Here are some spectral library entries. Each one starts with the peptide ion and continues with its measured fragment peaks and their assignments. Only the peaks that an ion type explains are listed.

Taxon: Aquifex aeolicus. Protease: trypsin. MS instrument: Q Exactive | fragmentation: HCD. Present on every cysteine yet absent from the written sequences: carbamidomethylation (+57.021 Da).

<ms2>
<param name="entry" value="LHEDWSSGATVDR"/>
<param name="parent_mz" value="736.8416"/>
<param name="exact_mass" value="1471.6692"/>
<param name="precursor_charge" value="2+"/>
<mz_values>175.12 251.15 380.19 680.30 792.39 978.46 1093.50 1222.54</mz_values>
<intensity_values>0.144 0.898 0.168 0.652 0.443 0.302 0.521 1.000</intensity_values>
<ann>"y1" "b2" "b3" "y12^2" "y8" "y9" "y10" "y11"</ann>
</ms2>
Confidence: high, 99%

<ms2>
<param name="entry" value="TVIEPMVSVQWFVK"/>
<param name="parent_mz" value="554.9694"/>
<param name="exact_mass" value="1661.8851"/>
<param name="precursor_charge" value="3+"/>
<mz_values>159.09 159.11 169.10 173.13 187.11 201.11 201.12 215.14 228.13 229.10 243.13 246.18 314.21 315.17 328.17 340.19 393.25 443.25 462.21 501.25 540.31 579.33 610.83 671.34 690.37 707.39 806.46 839.44 893.49 992.55</mz_values>
<intensity_values>0.279 0.371 0.099 1.000 0.152 0.196 0.542 0.177 0.095 0.241 0.265 0.197 0.200 0.138 0.110 0.209 0.253 0.349 0.157 0.219 0.112 0.372 0.095 0.259 0.237 0.472 0.218 0.167 0.912 0.317</intensity_values>
<ann>"imm. W" "int(VS-28)" "int(VS-18)" "a2" "int(VS)" "int(PM-28)" "b2" "int(IE-28)" "int(VQ)" "int(PM)" "int(IE)" "y2" "b3" "int(SVQ)" "int(PMV)" "int(IEP)" "y3" "b4" "int(QWF)" "int(SVQW)" "b5" "y4" "y10^2" "b6" "y5-17" "y5" "y6" "b8-18" "y7" "y8"</ann>
</ms2>
Confidence: high, 99%

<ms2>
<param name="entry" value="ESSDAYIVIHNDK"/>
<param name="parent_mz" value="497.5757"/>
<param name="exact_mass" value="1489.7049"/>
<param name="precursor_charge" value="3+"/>
<mz_values>199.07 274.10 363.20 376.18 401.13 419.74 501.28 513.24 536.79 626.33 725.39 838.48</mz_values>
<intensity_values>0.280 0.206 0.170 0.295 0.247 0.223 0.172 0.619 0.173 0.681 1.000 0.445</intensity_values>
<ann>"b2-18" "int(SDA)" "y6^2" "y3" "b4-18" "y7^2" "y8^2" "y4" "y9^2" "y5" "y6" "y7"</ann>
</ms2>
Confidence: high, 99%

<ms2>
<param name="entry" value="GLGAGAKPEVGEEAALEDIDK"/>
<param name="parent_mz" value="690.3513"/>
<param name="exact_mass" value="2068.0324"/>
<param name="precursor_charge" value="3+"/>
<mz_values>171.11 187.07 227.10 228.13 257.12 262.14 271.18 299.17 326.17 358.16 375.22 429.20 490.25 598.30 601.28 619.29 732.38 757.86 781.42 803.41 821.91 874.45 880.49 885.94 937.51 949.97 1003.49 1066.55 1189.56 1514.72</mz_values>
<intensity_values>0.506 0.203 0.126 0.573 0.187 0.375 0.227 0.158 0.116 0.138 0.220 0.121 0.374 0.147 0.122 0.607 0.775 0.127 0.193 1.000 0.121 0.703 0.234 0.252 0.173 0.611 0.341 0.265 0.310 0.642</intensity_values>
<ann>"b2" "int(GE)" "int(PE)" "b3" "int(GAGA)" "y2" "a4" "b4" "int(PEV)" "int(LED)" "y3" "int(ALED)" "y4" "b13^2" "y5-18" "y5" "y6" "y14^2" "b9" "y7" "y15^2" "y8" "b10" "y17^2" "b11" "y19^2" "y9" "b12" "y11" "y14"</ann>
</ms2>
Confidence: high, 99%

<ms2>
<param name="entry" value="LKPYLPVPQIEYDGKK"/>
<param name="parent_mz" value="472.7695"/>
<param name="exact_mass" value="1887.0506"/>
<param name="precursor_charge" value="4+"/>
<mz_values>332.23 356.72 359.86 374.21 502.30 539.28 610.32 615.39 739.36 852.44 1077.55</mz_values>
<intensity_values>0.308 0.498 0.263 0.259 0.203 1.000 0.216 0.190 0.248 0.504 0.324</intensity_values>
<ann>"y3" "b6^2" "y9^3" "int(PYL)" "b4" "y9^2" "y5" "b5" "y6" "y7" "y9"</ann>
</ms2>
Confidence: high, 99%